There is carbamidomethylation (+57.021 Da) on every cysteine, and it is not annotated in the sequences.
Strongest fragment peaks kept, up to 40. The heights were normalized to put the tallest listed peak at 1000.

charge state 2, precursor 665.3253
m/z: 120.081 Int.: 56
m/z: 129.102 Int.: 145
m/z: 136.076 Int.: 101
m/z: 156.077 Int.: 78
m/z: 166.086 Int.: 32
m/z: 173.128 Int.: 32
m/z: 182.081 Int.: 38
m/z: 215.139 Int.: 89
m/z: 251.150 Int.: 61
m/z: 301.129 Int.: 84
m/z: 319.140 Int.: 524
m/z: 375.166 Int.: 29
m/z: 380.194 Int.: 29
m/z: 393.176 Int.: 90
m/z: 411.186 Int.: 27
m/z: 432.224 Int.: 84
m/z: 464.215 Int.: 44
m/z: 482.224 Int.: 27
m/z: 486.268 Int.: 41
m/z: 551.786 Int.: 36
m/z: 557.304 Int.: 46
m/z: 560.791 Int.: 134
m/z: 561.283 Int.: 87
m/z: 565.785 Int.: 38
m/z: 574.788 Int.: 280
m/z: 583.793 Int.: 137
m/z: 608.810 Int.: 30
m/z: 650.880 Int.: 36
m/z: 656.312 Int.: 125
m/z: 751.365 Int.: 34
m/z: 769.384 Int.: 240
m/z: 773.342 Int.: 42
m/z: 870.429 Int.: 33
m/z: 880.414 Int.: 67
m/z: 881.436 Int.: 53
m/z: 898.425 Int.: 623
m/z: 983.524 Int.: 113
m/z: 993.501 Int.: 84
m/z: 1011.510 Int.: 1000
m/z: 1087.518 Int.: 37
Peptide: EISRAPDELHY (confidence 99%)
Formula: C58H88N16O20
Intensity explained: 73%
Bond coverage: 7 of 10
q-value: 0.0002
Source protein: Dolichyl-diphosphooligosaccharide--protein glycosyltransferase subunit 1 (RPN1, P04843)
Location: 388-398
Taxon: Homo sapiens
Explained peaks: 182.081 [y1], 319.140 [y2], 432.224 [y3], 773.342 [y6], 1087.518 [y9], 486.268 [b4], 557.304 [b5], 769.384 [b7], 898.425 [b8], 1011.510 [b9], 574.788 [b10^2+], 301.129 [y2-H2O], 880.414 [b8-H2O], 993.501 [b9-H2O], 565.785 [b10-H2O^2+], 215.139 [a2], 870.429 [a8], 251.150 [int LH], 380.194 [int ELH], 136.076 [Imm-Y]

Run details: The sample derives from Homo sapiens. Sample details: strain: HEK 293T; extract: chymotrypsin digest. Protease for the digest: chymotrypsin. The peptide ions were fragmented by HCD; the mass spectrometer was Q Exactive.